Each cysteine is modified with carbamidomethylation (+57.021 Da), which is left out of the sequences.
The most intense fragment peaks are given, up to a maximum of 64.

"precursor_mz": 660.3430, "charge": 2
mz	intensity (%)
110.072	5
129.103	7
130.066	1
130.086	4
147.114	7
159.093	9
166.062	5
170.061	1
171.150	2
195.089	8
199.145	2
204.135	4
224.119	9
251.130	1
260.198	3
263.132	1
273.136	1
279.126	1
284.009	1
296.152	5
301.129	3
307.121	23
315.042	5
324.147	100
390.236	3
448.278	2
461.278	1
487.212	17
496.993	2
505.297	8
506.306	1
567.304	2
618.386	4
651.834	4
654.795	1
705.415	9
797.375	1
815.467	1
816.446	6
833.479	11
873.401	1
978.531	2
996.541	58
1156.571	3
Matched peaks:
- y(1), 147.114
- y(2), 260.198
- y(4), 448.278
- y(5), 505.297
- y(6), 618.386
- y(7), 705.415
- y(8), 833.479
- y(9), 996.541
- y(10)++, 567.304
- b(2), 324.147
- b(3), 487.212
- y(1)-H2O, 129.103
- y(1)-NH3, 130.086
- y(8)-H2O, 815.467
- y(8)-NH3, 816.446
- y(9)-H2O, 978.531
- b(6)-H2O, 797.375
- a(2), 296.152
- parent-NH3++, 651.834
- internal-HY-CO, 273.136
- internal-HY, 301.129
- imm(H), 110.072
- imm(W), 159.093
Sequences that fit:
1) WHYQSIGSTLK, near certain
Modified residues: none
Formula: C61H90N16O17
Mass error: +3.4 ppm
Protein: Ral GTPase-activating protein subunit alpha-2 (RALGAPA2, Q2PPJ7)
Protein positions: 104-114
Organism: Homo sapiens
Residues the ladder does not order: S8-T9

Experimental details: Sample origin: Homo sapiens. The digestion used trypsin. These are HCD spectra.